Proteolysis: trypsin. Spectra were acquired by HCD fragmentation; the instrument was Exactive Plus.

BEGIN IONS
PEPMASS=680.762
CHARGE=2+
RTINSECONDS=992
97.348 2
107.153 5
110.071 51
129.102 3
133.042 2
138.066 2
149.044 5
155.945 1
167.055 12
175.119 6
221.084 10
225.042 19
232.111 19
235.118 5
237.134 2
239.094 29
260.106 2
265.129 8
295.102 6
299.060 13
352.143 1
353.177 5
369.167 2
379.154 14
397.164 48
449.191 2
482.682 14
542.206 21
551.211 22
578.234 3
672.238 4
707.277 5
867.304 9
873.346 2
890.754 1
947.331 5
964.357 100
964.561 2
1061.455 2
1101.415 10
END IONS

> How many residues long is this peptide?
Peptide length = 10 residues.

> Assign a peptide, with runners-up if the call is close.
C(cam)VHPC(cam)EENC(cam)R (prob. 0.99)

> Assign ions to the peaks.
ion	m/z
y1	175.119
y3	449.191
y4	578.234
y5	707.277
y6	867.304
y7	964.357
y7++	482.682
y8	1101.415
y8++	551.211
b2	260.106
b3	397.164
y7-NH3	947.331
y8-H2O++	542.206
b3-H2O	379.154
a1	133.042
a2	232.111
a3	369.167
int HP	235.118
int VH	237.134
immonium H	110.071

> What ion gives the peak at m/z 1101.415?
What appears at m/z 1101.415 is y8, namely the last 8 residues (HPCEENCR), charge 1+.

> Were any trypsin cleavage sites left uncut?
No site was missed.